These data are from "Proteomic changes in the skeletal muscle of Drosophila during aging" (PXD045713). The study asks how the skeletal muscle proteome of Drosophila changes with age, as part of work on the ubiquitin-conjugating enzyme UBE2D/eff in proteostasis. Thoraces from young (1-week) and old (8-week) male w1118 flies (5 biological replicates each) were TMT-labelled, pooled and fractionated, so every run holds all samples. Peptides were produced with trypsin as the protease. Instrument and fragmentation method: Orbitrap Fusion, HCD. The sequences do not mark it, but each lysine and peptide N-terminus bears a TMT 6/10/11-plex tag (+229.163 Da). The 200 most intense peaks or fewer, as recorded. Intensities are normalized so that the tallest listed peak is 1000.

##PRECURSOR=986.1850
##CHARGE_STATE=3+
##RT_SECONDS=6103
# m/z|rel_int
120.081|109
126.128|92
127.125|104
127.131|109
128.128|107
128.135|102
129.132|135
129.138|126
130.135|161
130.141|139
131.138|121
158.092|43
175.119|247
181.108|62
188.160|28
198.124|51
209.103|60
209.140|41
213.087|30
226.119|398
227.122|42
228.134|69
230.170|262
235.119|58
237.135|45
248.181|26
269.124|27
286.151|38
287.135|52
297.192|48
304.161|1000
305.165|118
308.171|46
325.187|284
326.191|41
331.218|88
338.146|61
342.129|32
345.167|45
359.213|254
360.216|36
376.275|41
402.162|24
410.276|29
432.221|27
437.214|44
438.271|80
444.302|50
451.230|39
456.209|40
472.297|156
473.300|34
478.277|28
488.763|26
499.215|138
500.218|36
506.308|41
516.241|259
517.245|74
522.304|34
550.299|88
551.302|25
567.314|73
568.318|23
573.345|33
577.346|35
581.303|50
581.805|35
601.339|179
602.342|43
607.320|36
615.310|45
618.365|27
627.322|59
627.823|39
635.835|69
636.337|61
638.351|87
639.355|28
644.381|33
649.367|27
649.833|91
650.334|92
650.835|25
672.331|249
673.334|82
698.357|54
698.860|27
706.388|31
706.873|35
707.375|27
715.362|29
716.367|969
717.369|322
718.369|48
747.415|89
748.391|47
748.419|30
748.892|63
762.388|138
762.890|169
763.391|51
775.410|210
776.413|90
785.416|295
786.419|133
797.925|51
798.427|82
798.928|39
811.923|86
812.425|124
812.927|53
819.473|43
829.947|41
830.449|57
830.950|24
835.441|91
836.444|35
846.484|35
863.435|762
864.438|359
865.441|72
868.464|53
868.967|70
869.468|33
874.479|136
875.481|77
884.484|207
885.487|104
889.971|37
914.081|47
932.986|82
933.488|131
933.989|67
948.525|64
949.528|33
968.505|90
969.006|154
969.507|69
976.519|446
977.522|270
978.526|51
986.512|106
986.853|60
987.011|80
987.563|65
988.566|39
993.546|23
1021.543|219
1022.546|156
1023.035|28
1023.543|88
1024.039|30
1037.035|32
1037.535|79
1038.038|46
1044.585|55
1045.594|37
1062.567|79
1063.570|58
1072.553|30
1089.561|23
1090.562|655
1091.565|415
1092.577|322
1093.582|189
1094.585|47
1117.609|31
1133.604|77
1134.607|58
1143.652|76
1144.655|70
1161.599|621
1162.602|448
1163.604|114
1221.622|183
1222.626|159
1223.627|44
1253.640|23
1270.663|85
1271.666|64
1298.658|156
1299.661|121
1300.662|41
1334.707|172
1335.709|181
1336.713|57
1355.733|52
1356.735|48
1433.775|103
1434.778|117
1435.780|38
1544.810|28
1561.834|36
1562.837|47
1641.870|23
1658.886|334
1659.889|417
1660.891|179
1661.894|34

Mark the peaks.
175.119 y1 +R | 304.161 y2 +E | 516.241 y4 +PD | 615.310 y5 +V | 672.331 y6 +G | 785.416 y7 +I | 884.484 y8 +V | 1021.543 y9 +H | 1221.622 y11 +EA | 1334.707 y12 +I | 1433.775 y13 +V | 1561.834 y14 +Q | 1658.886 y15 +P | 829.947 y15^2 | 359.213 b1 +E | 472.297 b2 +I | 601.339 b3 +E | 716.367 b4 +D | 863.435 b5 +F | 976.519 b6 +L | 1090.562 b7 +N | 1161.599 b8 +A | 1298.658 b9 +H | 649.833 b9^2 | 698.357 b10^2 +P | 762.388 b11^2 +Q | 811.923 b12^2 +V | 868.464 b13^2 +I | 932.986 b14^2 +E | 968.505 b15^2 +A | 1037.035 b16^2 +H | 158.092 y1-NH3 | 286.151 y2-H2O | 287.135 y2-NH3 | 402.162 y3-NH3 | 499.215 y4-NH3 | 1544.810 y14-NH3 | 1641.870 y15-NH3 | 889.971 y16-NH3^2 | 1072.553 b7-H2O | 331.218 a1 | 444.302 a2 | 573.345 a3 | 835.441 a5 | 948.525 a6 | 1062.567 a7 | 1133.604 a8 | 1270.663 a9 | 181.108 int(AH-CO) | 198.124 int(PQ-CO) | 209.103 int(AH) | 209.140 int(HV-CO) | 213.087 int(PD) | 226.119 int(PQ) | 228.134 int(LN) | 235.119 int(HP) | 237.135 int(HV) | 308.171 int(AHV) | 325.187 int(PQV) | 338.146 int(EAH) | 342.129 int(PDE) | 437.214 int(EAHV) | 438.271 int(PQVI) | 451.230 int(IEAH) | 567.314 int(PQVIE) | 638.351 int(PQVIEA) | 120.081 Imm-F | 230.170 cleaved tag | 126.128 reporter | 127.125 reporter | 127.131 reporter | 128.128 reporter | 128.135 reporter | 129.132 reporter | 129.138 reporter | 130.135 reporter | 130.141 reporter | 131.138 reporter | 227.122 int(PQ) iso1 | 305.165 y2 iso1 | 326.191 int(PQV) iso1 | 360.216 b1 iso1 | 473.300 b2 iso1 | 500.218 y4-NH3 iso1 | 517.245 y4 iso1 | 568.318 int(PQVIE) iso1 | 602.342 b3 iso1 | 639.355 int(PQVIEA) iso1 | 650.334 b9^2 iso1 | 650.835 b9^2 iso2 | 673.334 y6 iso1 | 698.860 b10^2 iso1 | 717.369 b4 iso1 | 718.369 b4 iso2 | 762.890 b11^2 iso1 | 763.391 b11^2 iso2 | 786.419 y7 iso1 | 812.425 b12^2 iso1 | 812.927 b12^2 iso2 | 830.449 y15^2 iso1 | 830.950 y15^2 iso2 | 836.444 a5 iso1 | 864.438 b5 iso1 | 865.441 b5 iso2 | 868.967 b13^2 iso1 | 869.468 b13^2 iso2 | 885.487 y8 iso1 | 933.488 b14^2 iso1 | 933.989 b14^2 iso2 | 949.528 a6 iso1 | 969.006 b15^2 iso1 | 969.507 b15^2 iso2 | 977.522 b6 iso1 | 978.526 b6 iso2 | 1022.546 y9 iso1 | 1023.543 y9 iso2 | 1037.535 b16^2 iso1 | 1038.038 b16^2 iso2 | 1063.570 a7 iso1 | 1091.565 b7 iso1 | 1092.577 b7 iso2 | 1093.582 b7 iso3 | 1134.607 a8 iso1 | 1162.602 b8 iso1 | 1163.604 b8 iso2 | 1222.626 y11 iso1 | 1223.627 y11 iso2 | 1271.666 a9 iso1 | 1299.661 b9 iso1 | 1300.662 b9 iso2 | 1335.709 y12 iso1 | 1336.713 y12 iso2 | 1434.778 y13 iso1 | 1435.780 y13 iso2 | 1562.837 y14 iso1 | 1659.889 y15 iso1 | 1660.891 y15 iso2 | 1661.894 y15 iso3

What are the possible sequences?
EIEDFLNAHPQVIEAHVIGVPDER - 99%

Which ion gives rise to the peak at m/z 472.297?
Peak at m/z 472.297, assigned b2: the first 2 residues (EI), charge 1+.

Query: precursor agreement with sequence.
A theoretical m/z of 986.1837 puts the error at +1.3 ppm.

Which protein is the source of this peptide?
Medium-chain acyl-CoA ligase ACSF2, mitochondrial (Acsf2, Q9VMR6), residues 493 to 516.

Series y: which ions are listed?
y1, y2, y4, y5, y6, y7, y8, y9, y11, y12, y13, y14 and y15.